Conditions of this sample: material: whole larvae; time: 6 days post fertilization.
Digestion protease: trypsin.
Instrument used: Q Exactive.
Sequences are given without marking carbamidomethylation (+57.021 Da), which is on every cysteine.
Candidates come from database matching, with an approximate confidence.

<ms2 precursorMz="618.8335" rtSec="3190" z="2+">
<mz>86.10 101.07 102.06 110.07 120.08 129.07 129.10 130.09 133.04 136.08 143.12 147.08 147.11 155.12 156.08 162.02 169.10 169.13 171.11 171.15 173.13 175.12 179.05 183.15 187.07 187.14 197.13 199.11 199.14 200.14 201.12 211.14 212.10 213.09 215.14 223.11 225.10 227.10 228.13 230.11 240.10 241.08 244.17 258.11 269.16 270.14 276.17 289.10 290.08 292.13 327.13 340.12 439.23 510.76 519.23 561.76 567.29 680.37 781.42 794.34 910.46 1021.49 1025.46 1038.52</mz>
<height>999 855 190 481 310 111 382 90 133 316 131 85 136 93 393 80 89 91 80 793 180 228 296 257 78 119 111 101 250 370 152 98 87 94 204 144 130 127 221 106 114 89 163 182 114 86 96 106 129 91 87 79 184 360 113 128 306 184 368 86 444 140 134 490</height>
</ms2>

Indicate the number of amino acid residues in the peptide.
Residue count: 10.

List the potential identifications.
  VVQETIQYTR [high]

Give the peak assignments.
86.10: L/I immonium, 101.07: Q immonium, 102.06: E immonium, 136.08: Y immonium, 171.15: a2+, 175.12: y1+, 199.14: b2+, 276.17: y2+, 439.23: y3+, 510.76: y8-H2O++, 567.29: y4+, 680.37: y5+, 781.42: y6+, 910.46: y7+, 1021.49: y8-NH3+, 1038.52: y8+

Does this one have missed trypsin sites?
Missed cleavages: none.